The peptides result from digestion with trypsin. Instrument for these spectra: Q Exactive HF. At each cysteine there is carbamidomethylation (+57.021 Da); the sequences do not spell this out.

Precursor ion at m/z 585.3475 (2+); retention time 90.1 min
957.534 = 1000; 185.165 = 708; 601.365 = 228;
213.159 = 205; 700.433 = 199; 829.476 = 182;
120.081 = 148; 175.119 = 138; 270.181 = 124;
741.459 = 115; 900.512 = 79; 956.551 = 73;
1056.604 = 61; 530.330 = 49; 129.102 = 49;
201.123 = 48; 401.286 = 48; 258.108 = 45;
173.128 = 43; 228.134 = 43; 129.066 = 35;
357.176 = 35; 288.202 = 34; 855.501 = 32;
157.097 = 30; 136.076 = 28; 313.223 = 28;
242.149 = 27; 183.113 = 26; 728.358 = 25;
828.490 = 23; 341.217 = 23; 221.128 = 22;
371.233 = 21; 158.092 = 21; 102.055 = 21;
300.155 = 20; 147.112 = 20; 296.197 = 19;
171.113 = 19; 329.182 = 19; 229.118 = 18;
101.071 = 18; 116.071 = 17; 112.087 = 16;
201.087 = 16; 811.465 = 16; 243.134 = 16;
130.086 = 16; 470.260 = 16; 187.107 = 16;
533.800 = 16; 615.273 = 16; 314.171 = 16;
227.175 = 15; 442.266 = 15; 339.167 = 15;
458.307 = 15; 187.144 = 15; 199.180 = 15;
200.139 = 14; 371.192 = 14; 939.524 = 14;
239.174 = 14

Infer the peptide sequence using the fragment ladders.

The precursor, m/z 585.3475 with charge state 2+, has neutral mass 1168.680 Da.

y series (read from the C-terminus; start 19.018, water plus a proton):
y1 175.119: +156.101 = R
y2 288.202: +113.083 = L/I
y3 401.286: +113.084 = L/I
y4 530.330: +129.044 = E
y5 601.365: +71.035 = A
y6 700.433: +99.068 = V
y7 829.476: +129.043 = a mass that would fit E
y8 900.512: +71.036 = A
y9 957.534: +57.022 = G
y10 1056.604: +99.070 = V
From the last y ion to the intact peptide (MH+): 113.08 = L/I

b-ion series, N-terminus onward, starting at 1.007 (a proton):
b2 213.159: +212.152 = possibly L/I + V (order not shown)
b3 270.181: +57.022 = G
b4 341.217: +71.036 = A
b5 470.260: +129.043 = a mass that would fit E

So far the sequence reads LVGA<129.043>VAELLR, with masses in place of the unread parts. Each L may be isoleucine.

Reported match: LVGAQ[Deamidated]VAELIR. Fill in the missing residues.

129.043 = Q[Deamidated] (calculated 129.043)
The whole peptide comes to 1168.682 Da, against 1168.680 measured.

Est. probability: 99%
Ions assigned: 101.071: internal-GA-CO | 102.055: imm(E) | 112.087: imm(R-NH3) | 129.066: internal-GA | 129.102: internal-VG-CO | 157.097: internal-VG | 158.092: y1-NH3 | 171.113: internal-VA | 175.119: y1 | 185.165: a2 | 199.180: internal-LI-CO | 201.087: internal-AQ[Deamidated] | 201.123: internal-Q[Deamidated]V-CO | 213.159: b2 | 227.175: internal-LI | 228.134: internal-VGA | 229.118: internal-Q[Deamidated]V | 243.134: internal-EL | 258.108: internal-GAQ[Deamidated] | 270.181: b3 | 288.202: y2 | 300.155: internal-AQ[Deamidated]V | 313.223: a4 | 314.171: internal-AEL | 341.217: b4 | 357.176: internal-VGAQ[Deamidated] | 371.192: internal-AQ[Deamidated]VA | 401.286: y3 | 442.266: a5 | 470.260: b5 | 530.330: y4 | 601.365: y5 | 700.433: y6 | 811.465: y7-H2O | 829.476: y7 | 900.512: y8 | 939.524: y9-H2O | 957.534: y9 | 1056.604: y10